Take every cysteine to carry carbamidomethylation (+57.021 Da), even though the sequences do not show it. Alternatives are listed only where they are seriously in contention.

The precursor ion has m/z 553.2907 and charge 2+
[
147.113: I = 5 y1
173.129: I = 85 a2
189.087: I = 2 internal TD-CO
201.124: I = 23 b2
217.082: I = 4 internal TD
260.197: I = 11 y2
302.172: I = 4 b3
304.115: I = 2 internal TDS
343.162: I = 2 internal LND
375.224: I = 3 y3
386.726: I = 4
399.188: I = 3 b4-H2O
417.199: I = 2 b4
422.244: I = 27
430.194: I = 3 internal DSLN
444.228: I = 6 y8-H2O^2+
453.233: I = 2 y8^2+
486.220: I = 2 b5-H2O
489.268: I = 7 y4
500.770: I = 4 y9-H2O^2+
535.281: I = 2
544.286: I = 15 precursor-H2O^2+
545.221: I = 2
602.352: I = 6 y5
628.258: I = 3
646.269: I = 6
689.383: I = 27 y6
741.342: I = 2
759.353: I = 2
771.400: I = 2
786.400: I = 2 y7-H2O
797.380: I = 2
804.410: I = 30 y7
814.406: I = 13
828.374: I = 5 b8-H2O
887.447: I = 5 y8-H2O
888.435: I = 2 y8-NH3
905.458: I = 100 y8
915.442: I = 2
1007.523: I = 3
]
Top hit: SLTDSLNDIK
Chance of being right: 0.99
Alternatives: -
Precursor error: +0.5 ppm | Intensity explained: 84% | Bonds covered: 8 of 9 | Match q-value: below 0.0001 | Order not fixed by the main ion series: S1-L2

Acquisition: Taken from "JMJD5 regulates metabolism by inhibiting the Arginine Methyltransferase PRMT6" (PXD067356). The study covers Homo sapiens and Mus musculus. Sample details: genotype: JMJD5 catalytically dead mutant. Proteolysis was carried out with trypsin. MS/MS on Orbitrap Fusion Lumos, fragmentation by HCD.